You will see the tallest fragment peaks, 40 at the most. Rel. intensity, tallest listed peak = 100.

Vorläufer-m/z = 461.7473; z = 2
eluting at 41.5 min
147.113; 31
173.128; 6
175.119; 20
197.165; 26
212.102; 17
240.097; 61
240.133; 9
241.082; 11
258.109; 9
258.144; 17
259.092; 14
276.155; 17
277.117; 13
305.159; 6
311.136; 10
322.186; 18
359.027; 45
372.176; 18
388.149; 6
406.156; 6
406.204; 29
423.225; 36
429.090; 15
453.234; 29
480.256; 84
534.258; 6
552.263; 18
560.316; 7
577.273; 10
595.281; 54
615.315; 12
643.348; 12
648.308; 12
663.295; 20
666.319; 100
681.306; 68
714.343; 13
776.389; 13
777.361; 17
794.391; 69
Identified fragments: 147.113 [y1], 276.155 [y2], 423.225 [y3], 552.263 [y4], 681.306 [y5], 794.391 [y6], 776.389 [b6], 258.144 [y2-18], 534.258 [y4-18], 663.295 [y5-18], 777.361 [y6-17], 453.234 [p-17^2], 372.176 [int IEE]
Match: KIEEFEK
Est. probability: 0.99
Also possible: -
Mods: none; Error: -0.8 ppm; Matched intensity: 36%; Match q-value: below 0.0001; Protein: Oligoendopeptidase F (B9G79_01560, A0A1Z3ND22); Residues: 587-593; Taxon: Bdellovibrio bacteriovorus; Order taken from the database: none

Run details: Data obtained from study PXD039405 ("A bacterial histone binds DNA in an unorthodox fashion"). Sample conditions: organism: Bdellovibrio bacteriovorus; material: cells; extract: whole cell extract; method: Q Exactive, HCD, 120 min gradient. Peptides were generated by digestion with trypsin. Peptide fragmentation: HCD.